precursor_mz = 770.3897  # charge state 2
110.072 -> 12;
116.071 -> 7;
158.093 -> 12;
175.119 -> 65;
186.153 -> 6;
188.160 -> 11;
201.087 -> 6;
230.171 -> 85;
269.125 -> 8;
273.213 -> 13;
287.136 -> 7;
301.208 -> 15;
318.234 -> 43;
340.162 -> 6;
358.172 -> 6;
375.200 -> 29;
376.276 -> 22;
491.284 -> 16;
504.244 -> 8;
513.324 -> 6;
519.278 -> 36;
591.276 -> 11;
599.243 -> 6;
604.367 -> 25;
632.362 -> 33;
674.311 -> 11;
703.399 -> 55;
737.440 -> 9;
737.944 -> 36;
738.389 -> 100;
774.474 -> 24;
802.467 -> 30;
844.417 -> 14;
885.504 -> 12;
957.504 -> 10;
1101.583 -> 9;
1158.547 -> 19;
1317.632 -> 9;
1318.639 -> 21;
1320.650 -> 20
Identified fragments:
- parent-CH4SO^2+, 738.389
- tag ion, 230.171
- y1, 175.119
- b4, 703.399
- b2, 519.278
- b3, 632.362
- b5, 802.467
- y3, 375.200
- a3, 604.367
- a5, 774.474
- a2, 491.284
- b1, 301.208
- y8-CH4SO, 844.417
- a1, 273.213
- y1-NH3, 158.093
- b6-CH4SO, 885.504
- y6-CH4SO, 674.311
- y5, 591.276
- y9-CH4SO, 957.504
- b8-CH4SO, 1101.583
- y4, 504.244
- y2-NH3, 287.136
- y3-NH3, 358.172
- internal EA, 201.087
Peptide: [+229.1629]-AW[+31.9898]IAVM[+15.9949]SEAER
Match confidence: 90%
Formula: C63[13C]4H107N16[15N]O22S | Explained intensity: 72% | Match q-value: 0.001 | Protein match: Protein kinase C and casein kinase substrate in neurons protein 2 (Pacsin2, Q9WVE8) | Protein's organism: Mus musculus | Observed mass: 1538.765 Da | Stretches of unproven order: A9-E10

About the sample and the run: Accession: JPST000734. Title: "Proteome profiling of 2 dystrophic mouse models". The sample analysed here came from Mus musculus. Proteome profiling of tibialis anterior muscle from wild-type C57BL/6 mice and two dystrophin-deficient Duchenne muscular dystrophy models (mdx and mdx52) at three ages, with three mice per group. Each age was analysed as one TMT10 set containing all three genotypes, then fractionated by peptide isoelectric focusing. Conditions of this sample: strain: C57BL/6 background; material: tibialis anterior muscle; health: mixed: healthy and Duchenne muscular dystrophy models; time: 80 weeks of age; multiplexed genotypes: wild type, mdx, mdx52 (3 mice each); fraction: IEF fraction 56. Digestion: trypsin. Spectra were acquired by HCD fragmentation; the instrument was Q Exactive.